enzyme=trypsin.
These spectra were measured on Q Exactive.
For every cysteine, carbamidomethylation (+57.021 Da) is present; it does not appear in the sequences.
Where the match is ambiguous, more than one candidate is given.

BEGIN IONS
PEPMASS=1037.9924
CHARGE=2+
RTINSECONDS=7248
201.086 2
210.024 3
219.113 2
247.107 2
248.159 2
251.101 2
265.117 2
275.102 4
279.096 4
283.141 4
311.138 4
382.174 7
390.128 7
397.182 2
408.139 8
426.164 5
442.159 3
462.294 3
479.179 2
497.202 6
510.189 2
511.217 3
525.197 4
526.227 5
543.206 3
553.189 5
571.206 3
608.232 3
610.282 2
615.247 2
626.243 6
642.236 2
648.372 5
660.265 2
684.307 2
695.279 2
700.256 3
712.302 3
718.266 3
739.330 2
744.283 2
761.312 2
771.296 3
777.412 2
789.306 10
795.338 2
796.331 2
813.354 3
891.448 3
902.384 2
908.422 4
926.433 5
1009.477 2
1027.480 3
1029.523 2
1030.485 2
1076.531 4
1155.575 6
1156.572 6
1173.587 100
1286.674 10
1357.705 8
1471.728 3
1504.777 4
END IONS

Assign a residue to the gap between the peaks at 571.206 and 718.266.
The gap comes to 147.060. The residue that fits is phenylalanine (F), residue mass 147.068.

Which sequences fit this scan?
EYDYFAIPGQNEWTLTK, 99%

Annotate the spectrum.
mz,ion
1173.59,y10
1286.67,y11
789.31,b6
1357.71,y12
408.14,b3
390.13,b3-H2O
382.17,int. YFA
497.20,int. DYFA
1156.57,y10-NH3
1155.58,y10-H2O
426.16,int. DYF
553.19,b4-H2O
648.37,y5
526.23,int. PGQNE
283.14,int. PGQ
311.14,int. YF
279.10,int. YD
275.10,b2-H2O
1504.78,y13
1076.53,y9
700.26,b5-H2O
712.30,int. PGQNEW
543.21,a4
718.27,b5
891.45,y7
571.21,b4
462.29,y4
771.30,b6-H2O
442.16,int. YDY
761.31,a6
902.38,b7
251.10,int. YD-CO
265.12,a2
219.11,int. FA
397.18,int. PGQN
248.16,y2
777.41,y6

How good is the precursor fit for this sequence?
By calculation the m/z is 1037.9915, which means an error of +0.9 ppm.

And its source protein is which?
Phosphoserine aminotransferase (serC, Q9HZ66), residues 125 to 141.